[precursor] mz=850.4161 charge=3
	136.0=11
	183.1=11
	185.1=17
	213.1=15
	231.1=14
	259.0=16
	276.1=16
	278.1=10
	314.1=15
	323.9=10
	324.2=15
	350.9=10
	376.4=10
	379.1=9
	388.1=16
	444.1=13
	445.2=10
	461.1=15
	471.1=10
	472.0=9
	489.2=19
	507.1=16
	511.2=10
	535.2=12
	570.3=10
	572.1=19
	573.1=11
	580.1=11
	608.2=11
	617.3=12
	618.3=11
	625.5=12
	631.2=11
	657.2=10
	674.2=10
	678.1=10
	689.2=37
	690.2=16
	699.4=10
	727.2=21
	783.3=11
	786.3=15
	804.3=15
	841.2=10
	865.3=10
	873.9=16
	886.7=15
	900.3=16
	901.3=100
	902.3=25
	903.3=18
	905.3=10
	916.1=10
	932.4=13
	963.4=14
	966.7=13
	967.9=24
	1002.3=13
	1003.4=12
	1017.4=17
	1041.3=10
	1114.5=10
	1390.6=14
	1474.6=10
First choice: EFQGQPLLVFLM[Oxidation]QTPDAEGQER, strong
Formula: C112H173N29O37S
Calculated monoisotopic mass: 2548.2268 Da
Mass error: -0.1 ppm
Explained intensity: 39%
Protein: Ribonuclease J (rnj, Q118P1)
Species: Trichodesmium erythraeum
Assigned peaks: 259.0 [b2-H2O]; 444.1 [b4-H2O]; 471.1 [y4-H2O]; 489.2 [y4]; 618.3 [y5]; 689.2 [y6]; 690.2 [y6+i]; 783.3 [b7-NH3]; 786.3 [y7-H2O]; 804.3 [y7]; 873.9 [b15²⁺]; 901.3 [y8]; 902.3 [y8+i]; 932.4 [y16²⁺]; 966.7 [b17²⁺]; 1002.3 [y9]; 1114.5 [b20-H2O²⁺]; 1390.6 [y12]

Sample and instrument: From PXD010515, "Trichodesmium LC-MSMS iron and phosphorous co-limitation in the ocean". Organism: Trichodesmium erythraeum IMS101. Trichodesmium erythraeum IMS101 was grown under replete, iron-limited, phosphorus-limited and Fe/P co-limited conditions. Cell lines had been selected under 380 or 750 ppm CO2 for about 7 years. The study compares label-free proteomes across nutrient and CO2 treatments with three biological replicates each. Experimental condition: strain: IMS101. The proteins underwent trypsin digestion. The experiment used Orbitrap Fusion as its mass spectrometer. Expect fragment mass errors of up to 0.5 m/z.